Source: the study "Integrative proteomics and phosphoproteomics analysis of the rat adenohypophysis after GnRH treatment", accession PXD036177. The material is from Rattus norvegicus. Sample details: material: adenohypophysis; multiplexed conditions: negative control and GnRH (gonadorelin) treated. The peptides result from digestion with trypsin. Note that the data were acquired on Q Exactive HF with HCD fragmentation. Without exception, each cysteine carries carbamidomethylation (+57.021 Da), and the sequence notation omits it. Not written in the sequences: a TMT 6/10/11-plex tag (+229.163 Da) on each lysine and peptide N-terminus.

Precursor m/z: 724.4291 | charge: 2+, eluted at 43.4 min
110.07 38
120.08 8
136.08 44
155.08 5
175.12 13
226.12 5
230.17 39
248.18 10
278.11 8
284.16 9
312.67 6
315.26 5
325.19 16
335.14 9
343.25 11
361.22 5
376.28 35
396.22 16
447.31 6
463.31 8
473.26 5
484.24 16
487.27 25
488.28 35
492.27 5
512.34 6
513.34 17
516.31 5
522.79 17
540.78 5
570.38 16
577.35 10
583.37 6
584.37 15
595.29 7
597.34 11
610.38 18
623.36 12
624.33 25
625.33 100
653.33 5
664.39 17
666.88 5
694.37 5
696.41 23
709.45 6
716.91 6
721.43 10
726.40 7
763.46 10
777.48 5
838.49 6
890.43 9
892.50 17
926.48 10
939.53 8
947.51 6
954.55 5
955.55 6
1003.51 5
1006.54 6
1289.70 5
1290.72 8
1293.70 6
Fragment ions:
| m/z | ion |
|---|---|
| 175.12 | y1 |
| 396.22 | y7(2+) |
| 1006.54 | y9 |
| 343.25 | b1 |
| 570.38 | b3 |
| 315.26 | a1 |
| 120.08 | immonium F |
| 230.17 | cleaved tag |
Candidate: LVQSGPLTTFR (confidence 0.90)
PTMs: only the fixed ones
Intensity explained: 13%
Bond coverage: 5 of 10
Source protein: Beta-glucuronidase (Gusb, P06760)
Residues: 156-166
Measured neutral mass: 1446.844 Da